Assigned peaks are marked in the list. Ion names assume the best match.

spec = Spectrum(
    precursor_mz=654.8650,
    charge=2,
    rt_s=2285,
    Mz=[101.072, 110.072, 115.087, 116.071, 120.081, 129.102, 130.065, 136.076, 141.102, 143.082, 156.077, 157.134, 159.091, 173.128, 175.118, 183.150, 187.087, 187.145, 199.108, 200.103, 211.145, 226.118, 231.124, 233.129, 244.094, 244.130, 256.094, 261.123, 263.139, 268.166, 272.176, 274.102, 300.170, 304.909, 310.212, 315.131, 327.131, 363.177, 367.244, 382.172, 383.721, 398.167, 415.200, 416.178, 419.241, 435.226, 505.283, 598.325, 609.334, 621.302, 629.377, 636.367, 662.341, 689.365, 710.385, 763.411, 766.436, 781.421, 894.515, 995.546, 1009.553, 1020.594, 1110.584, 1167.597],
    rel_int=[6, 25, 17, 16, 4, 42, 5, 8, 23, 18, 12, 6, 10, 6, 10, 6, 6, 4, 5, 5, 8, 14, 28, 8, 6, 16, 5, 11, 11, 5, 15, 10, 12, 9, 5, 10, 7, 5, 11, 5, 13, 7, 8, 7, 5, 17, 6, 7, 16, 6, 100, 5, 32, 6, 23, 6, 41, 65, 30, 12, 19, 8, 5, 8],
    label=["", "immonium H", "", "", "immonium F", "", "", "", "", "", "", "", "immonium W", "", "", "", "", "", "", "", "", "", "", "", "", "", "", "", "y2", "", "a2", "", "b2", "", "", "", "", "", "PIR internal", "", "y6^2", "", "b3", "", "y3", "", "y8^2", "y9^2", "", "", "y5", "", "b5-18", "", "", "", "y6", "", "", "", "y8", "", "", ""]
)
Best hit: LWDKHPIRPF
Match probability: 99%
Modifications: none | Calculated mass: 1307.7139 Da | Error: +1.2 ppm | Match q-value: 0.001 | Protein's organism: Hermetia illucens

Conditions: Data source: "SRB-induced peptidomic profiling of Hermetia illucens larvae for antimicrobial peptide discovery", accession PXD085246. The sample was obtained from Hermetia illucens. The study looks for antimicrobial peptides that black soldier fly larvae make when challenged with the sulfate-reducing bacterium Desulfovibrio vulgaris. Fifth-instar larvae injected with D. vulgaris were compared with untreated control larvae by peptidomics, and upregulated peptides were screened as antimicrobial candidates. Sample conditions: material: whole larvae; time: fifth-instar larvae, 24 h after challenge; treatment: untreated control; extract: 8 M urea lysate, ultrafiltration filtrate (peptides). Protease treatment was omitted before the peptides were measured. Instrument: Q Exactive HF-X, HCD.